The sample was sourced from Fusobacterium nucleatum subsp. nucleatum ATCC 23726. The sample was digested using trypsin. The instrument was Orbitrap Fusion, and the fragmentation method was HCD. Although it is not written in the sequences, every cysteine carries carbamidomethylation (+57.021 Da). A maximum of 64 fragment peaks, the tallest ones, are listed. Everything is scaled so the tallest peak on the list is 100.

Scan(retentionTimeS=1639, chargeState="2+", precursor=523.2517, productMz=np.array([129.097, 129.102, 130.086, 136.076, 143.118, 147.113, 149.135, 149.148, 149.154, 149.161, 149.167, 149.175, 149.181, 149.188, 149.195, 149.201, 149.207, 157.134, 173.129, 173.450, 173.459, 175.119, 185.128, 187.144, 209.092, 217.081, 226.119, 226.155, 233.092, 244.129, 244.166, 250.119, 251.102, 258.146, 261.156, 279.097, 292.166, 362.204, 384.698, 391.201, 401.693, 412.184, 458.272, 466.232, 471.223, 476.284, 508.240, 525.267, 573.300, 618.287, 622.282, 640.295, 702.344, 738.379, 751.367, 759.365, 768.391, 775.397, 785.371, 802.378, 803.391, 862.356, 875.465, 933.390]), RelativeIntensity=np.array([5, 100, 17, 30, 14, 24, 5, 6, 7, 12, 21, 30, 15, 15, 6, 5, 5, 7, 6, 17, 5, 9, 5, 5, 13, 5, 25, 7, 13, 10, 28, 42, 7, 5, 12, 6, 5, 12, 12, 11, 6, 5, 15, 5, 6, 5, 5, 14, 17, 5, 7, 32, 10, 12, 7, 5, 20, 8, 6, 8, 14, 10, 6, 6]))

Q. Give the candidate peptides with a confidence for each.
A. NYKN(deam)YTNK
Estimated confidence: 0.99
Next best: n/a

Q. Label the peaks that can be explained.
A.
| m/z | ion |
|---|---|
| 147.113 | y1 |
| 261.156 | y2 |
| 362.204 | y3 |
| 525.267 | y4 |
| 640.295 | y5 |
| 768.391 | y6 |
| 384.698 | y6^2 |
| 466.232 | y7^2 |
| 129.102 | y1-18 |
| 130.086 | y1-17 |
| 244.129 | y2-17 |
| 508.240 | y4-17 |
| 622.282 | y5-18 |
| 751.367 | y6-17 |
| 250.119 | a2 |
| 136.076 | imm. Y |

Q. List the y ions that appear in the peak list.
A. y1, y2, y3, y4, y5, y6 and y7.